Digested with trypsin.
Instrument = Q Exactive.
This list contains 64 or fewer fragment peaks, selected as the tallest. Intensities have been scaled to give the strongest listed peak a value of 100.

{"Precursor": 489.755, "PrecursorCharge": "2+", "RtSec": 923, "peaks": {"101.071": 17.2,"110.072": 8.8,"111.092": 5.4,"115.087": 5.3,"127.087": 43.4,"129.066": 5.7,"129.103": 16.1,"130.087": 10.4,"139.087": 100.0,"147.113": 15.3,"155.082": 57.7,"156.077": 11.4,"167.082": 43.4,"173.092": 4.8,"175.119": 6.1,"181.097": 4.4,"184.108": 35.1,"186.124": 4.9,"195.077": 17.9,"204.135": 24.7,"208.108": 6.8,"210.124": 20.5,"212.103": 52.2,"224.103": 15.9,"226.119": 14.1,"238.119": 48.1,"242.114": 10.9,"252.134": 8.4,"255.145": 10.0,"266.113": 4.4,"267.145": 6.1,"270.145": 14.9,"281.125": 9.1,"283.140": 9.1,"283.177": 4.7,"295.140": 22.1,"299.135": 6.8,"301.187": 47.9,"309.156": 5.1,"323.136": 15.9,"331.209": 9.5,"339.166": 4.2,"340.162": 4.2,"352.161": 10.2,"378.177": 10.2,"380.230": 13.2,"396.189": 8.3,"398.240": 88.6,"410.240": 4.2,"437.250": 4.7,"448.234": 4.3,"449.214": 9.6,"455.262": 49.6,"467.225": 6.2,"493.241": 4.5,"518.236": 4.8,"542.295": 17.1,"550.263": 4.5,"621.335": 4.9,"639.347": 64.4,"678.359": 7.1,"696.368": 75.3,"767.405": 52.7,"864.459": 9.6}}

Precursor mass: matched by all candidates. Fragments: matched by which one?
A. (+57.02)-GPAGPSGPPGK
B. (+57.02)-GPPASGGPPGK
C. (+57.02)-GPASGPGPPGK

Answer: A ((+57.02)-GPAGPSGPPGK).

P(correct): 0.85
Peak assignments: 398.240 y4+ | 696.368 y8+ | 639.347 y7+ | 155.082 internal-GP | 767.405 y9+ | 212.103 b2+ | 455.262 y5+ | 301.187 y3+ | 127.087 internal-GP-CO | 184.108 a2+ | 204.135 y2+ | 101.071 internal-AG-CO | 542.295 y6+ | 129.103 y1-H2O+ | 224.103 internal-GPS-H2O | 147.113 y1+ | 226.119 internal-PAG | 380.230 y4-H2O+ | 242.114 internal-GPS | 130.087 y1-NH3+ | 255.145 a3+ | 864.459 y10+ | 283.140 b3+ | 252.134 internal-GPP | 678.359 y8-H2O+ | 299.135 internal-GPSG | 467.225 internal-PAGPSG | 129.066 internal-AG | 309.156 internal-GPPG | 621.335 y7-H2O+ | 186.124 y2-H2O+ | 283.177 y3-H2O+ | 493.241 internal-PSGPPG | 340.162 b4+ | 339.166 internal-PSGP